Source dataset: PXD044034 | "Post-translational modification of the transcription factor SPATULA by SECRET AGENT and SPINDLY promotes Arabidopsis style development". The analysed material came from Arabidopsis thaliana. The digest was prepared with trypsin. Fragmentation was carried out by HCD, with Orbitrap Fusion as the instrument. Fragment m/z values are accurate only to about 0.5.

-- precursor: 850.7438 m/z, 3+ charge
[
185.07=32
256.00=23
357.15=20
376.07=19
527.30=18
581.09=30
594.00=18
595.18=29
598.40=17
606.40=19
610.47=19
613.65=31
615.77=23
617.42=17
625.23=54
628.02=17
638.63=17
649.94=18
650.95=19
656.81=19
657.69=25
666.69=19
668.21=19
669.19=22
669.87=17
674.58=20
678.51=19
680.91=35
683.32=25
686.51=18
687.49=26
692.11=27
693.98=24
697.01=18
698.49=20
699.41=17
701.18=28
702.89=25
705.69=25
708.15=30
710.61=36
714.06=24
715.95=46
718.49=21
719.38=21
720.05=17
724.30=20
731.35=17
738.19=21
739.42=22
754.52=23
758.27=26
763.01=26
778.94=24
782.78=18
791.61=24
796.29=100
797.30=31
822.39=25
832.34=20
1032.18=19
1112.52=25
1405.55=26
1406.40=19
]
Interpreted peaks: {"376.07": "y3", "796.29": "y7", "1112.52": "y11", "1405.55": "y14", "698.49": "y21 3+", "185.07": "b2", "256.00": "b3", "357.15": "b4", "832.34": "b9", "720.05": "b15 2+", "687.49": "b22 3+", "739.42": "b16-H2O 2+", "625.23": "y12 2+ or y19-H2O 3+", "797.30": "y7 M+1", "1406.40": "y14 M+1"}
Best candidate: SPATTTTTASLIGVHGSGDPHADNSR
ID confidence: 0.99
Calculated mass: 2549.2106 Da | Error: -0.4 ppm | Bonds covered: 10 of 25 | Measured neutral mass: 2549.210 Da